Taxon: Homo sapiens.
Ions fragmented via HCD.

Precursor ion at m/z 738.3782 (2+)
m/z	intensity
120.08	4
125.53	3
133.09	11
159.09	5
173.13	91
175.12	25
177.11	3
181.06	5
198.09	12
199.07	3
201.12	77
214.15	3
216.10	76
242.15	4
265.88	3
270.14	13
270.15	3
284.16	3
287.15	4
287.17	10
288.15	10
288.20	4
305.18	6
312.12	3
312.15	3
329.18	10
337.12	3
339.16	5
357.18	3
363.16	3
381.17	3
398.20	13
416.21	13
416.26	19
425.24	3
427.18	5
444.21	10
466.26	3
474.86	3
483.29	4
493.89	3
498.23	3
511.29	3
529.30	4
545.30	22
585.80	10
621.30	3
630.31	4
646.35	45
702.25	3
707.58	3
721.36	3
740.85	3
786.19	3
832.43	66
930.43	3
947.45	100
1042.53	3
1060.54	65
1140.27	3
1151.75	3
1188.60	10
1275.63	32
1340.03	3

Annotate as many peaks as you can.
y1	175.12
y2	288.20
y3	416.26
y4	545.30
y5	646.35
y6	832.43
y7	947.45
y8	1060.54
y9	1188.60
y10	1275.63
b2	201.12
b3	288.15
b4	416.21
b5	529.30
y7-NH3	930.43
y8-H2O	1042.53
y9-H2O++	585.80
b3-H2O	270.14
b4-H2O	398.20
b5-H2O	511.29
a2	173.13
internal SQ-H2O	198.09
internal QL-CO	214.15
internal SQ	216.10
internal QL	242.15
internal LSQ	329.18
internal QLD	357.18
internal SQLD	444.21
W immonium	159.09

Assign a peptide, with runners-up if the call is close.
SLSQLDWTEQIR (confidence 0.99)

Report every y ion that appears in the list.
y1, y2, y3, y4, y5, y6, y7, y8, y9 and y10.